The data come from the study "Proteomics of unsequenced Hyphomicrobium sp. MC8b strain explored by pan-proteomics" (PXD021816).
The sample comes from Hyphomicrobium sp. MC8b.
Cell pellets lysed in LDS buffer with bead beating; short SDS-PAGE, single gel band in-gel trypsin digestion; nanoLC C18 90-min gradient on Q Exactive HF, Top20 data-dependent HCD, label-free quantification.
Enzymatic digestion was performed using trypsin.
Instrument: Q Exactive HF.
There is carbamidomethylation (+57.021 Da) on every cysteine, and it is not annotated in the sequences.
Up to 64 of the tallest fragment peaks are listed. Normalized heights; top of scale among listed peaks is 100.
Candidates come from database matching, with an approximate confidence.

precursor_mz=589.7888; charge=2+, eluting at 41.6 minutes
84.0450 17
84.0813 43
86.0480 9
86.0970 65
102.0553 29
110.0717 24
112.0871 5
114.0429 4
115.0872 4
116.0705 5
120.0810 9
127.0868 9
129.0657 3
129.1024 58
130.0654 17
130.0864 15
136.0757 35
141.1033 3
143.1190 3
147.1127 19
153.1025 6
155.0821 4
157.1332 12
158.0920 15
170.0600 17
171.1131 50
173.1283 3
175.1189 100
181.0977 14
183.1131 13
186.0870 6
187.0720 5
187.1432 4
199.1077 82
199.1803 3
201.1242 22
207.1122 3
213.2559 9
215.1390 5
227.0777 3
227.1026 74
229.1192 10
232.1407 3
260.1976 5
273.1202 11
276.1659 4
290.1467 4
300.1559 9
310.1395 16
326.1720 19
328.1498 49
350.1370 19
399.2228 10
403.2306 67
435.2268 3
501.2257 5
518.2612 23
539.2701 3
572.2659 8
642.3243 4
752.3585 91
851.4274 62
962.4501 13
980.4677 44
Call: TPEVYADIDR, probability 0.99
Modified residues: none
Calculated monoisotopic mass: 1177.5615 Da
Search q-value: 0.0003
Ion assignments: 84.05 [Imm-E-H2O]; 86.10 [Imm-L/I]; 102.06 [Imm-E]; 112.09 [Imm-R-NH3]; 136.08 [Imm-Y]; 158.09 [y1-NH3]; 171.11 [a2]; 175.12 [y1]; 181.10 [b2-H2O]; 187.07 [internal AD]; 199.11 [b2]; 201.12 [internal EV-CO]; 227.10 [internal PE]; 229.12 [internal EV]; 273.12 [y2-NH3]; 290.15 [y2]; 300.16 [a3]; 310.14 [b3-H2O]; 326.17 [internal PEV]; 328.15 [b3]; 350.14 [internal YAD]; 403.23 [y3]; 501.23 [y4-NH3]; 518.26 [y4]; 539.27 [y9(2+)]; 572.27 [b5-H2O]; 752.36 [y6]; 851.43 [y7]; 962.45 [y8-H2O]; 980.47 [y8]